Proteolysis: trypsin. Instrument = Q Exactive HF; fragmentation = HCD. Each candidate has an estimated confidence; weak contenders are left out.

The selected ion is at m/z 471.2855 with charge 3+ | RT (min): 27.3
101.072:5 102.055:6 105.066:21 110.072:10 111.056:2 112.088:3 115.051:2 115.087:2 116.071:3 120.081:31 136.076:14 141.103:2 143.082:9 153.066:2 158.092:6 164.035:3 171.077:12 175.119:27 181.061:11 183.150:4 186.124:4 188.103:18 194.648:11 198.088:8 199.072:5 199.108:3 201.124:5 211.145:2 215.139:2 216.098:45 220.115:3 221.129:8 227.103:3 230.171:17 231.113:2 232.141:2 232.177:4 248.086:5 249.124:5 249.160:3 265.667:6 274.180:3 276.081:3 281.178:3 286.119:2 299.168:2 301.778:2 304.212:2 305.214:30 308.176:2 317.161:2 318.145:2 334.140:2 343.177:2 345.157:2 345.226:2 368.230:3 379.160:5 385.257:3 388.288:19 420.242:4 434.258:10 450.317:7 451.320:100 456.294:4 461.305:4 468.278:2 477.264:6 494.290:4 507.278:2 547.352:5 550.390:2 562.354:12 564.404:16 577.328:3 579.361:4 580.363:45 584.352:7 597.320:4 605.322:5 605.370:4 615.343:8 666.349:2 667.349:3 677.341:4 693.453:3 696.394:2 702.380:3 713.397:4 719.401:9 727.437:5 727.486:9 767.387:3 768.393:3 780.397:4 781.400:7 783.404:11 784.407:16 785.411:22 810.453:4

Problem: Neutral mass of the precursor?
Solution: By the relation M = (m/z − 1.00728) × 3, M is 1410.835 Da.

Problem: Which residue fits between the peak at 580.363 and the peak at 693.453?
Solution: The two peaks differ by 113.090; this matches leucine or isoleucine (L/I), residue mass 113.084.

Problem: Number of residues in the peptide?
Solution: The peptide is 7 residues long.

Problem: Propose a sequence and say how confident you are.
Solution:
1. NK(+304.21)GDIEK(+304.21) | fairly confident

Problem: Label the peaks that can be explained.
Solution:
| m/z | ion |
|---|---|
| 102.055 | imm. E |
| 265.667 | b2-NH3^2 |
| 274.180 | b2^2 |
| 305.214 | whole tag |
| 451.320 | y1 |
| 547.352 | b2 |
| 562.354 | y2-H2O |
| 580.363 | y2 |
| 693.453 | y3 |
| 702.380 | b4-NH3 |
| 719.401 | b4 |

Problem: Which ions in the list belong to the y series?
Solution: y1, y2 and y3.

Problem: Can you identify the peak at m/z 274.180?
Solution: The identity of the m/z 274.180 peak is b2^2: the first 2 residues (NK), charge 2+.

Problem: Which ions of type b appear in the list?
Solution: b2 and b4.

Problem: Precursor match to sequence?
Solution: Computed m/z 471.2849, giving +1.3 ppm error.